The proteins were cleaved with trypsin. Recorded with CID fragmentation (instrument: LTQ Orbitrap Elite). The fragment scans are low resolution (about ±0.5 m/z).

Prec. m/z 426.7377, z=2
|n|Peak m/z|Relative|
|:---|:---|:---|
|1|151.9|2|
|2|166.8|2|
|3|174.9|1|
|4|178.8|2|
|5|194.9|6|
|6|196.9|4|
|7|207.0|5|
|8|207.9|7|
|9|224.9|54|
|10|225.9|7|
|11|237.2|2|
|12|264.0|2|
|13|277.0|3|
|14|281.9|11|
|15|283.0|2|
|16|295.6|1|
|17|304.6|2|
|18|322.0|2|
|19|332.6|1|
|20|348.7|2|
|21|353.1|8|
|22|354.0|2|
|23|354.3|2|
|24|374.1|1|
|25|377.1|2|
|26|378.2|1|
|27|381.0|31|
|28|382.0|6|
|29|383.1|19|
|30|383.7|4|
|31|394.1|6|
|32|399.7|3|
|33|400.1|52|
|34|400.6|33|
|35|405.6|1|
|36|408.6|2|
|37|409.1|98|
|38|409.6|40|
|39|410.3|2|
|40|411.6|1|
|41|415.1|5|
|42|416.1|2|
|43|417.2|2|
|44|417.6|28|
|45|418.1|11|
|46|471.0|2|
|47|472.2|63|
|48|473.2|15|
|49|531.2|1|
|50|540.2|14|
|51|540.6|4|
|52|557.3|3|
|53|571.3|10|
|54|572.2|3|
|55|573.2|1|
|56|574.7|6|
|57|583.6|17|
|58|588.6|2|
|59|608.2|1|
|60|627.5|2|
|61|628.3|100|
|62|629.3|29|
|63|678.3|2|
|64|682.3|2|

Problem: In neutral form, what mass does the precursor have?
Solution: First m/z − 1.00728, then × 2: 851.461 Da.

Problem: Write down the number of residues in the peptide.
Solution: 8 residues long.

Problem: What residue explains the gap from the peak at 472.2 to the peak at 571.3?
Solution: The gap equals 99.1 and corresponds to valine (V), which has a residue mass of 99.1.

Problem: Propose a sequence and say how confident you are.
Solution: SHGVPVTR
Estimated probability: 95%

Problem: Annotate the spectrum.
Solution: 472.2 (y4) | 571.3 (y5) | 628.3 (y6) | 383.1 (y7++) | 224.9 (b2) | 281.9 (b3) | 381.0 (b4) | 207.0 (b2-H2O) | 196.9 (a2) | 353.1 (a4) | 417.6 (prec-H2O++) | 382.0 (b4 iso1) | 473.2 (y4 iso1) | 572.2 (y5 iso1) | 629.3 (y6 iso1)